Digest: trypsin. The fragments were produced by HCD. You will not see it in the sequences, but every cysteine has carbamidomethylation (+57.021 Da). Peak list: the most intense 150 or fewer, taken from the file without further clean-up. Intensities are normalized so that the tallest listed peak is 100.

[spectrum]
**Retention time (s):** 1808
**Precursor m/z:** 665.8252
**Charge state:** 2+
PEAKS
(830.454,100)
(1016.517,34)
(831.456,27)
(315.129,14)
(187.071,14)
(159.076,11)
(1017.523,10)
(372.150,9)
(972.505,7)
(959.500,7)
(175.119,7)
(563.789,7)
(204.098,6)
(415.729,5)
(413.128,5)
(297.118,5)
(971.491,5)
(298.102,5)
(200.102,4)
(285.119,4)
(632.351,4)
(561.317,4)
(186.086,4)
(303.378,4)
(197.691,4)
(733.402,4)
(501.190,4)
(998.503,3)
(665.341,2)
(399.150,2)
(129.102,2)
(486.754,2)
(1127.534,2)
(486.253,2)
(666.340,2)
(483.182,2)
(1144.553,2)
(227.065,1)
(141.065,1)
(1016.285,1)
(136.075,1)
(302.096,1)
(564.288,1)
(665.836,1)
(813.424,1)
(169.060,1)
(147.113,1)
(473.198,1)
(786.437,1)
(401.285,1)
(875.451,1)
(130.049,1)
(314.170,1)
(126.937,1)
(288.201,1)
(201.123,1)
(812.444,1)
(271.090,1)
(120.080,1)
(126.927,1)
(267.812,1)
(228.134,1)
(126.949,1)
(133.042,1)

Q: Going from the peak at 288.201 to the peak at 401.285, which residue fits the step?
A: The step is 113.084; leucine or isoleucine (L/I) has residue mass 113.084 and matches it.

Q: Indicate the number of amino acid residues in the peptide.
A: Length: 12 residues.

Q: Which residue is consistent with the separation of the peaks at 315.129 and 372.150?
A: The gap comes to 57.021. The residue that fits is glycine (G), residue mass 57.021.

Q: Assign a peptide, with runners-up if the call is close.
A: DAQGEPTACLIR [99%]

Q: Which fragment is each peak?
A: 133.04 = imm. C(cam) | 159.08 = a2 | 169.06 = b2-18 | 175.12 = y1 | 186.09 = internal-QG | 187.07 = b2 | 200.10 = internal-AQ | 288.20 = y2 | 297.12 = b3-18 | 298.10 = b3-17 | 315.13 = b3 | 372.15 = b4 | 401.29 = y3 | 415.73 = y7^2 | 473.20 = a5 | 483.18 = b5-18 | 501.19 = b5 | 561.32 = y4 | 563.79 = y10-18^2 | 564.29 = y10-18^2+i | 632.35 = y5 | 733.40 = y6 | 812.44 = y7-18 | 813.42 = y7-17 | 830.45 = y7 | 831.46 = y7+i | 959.50 = y8 | 998.50 = y9-18 | 1016.52 = y9 | 1017.52 = y9+i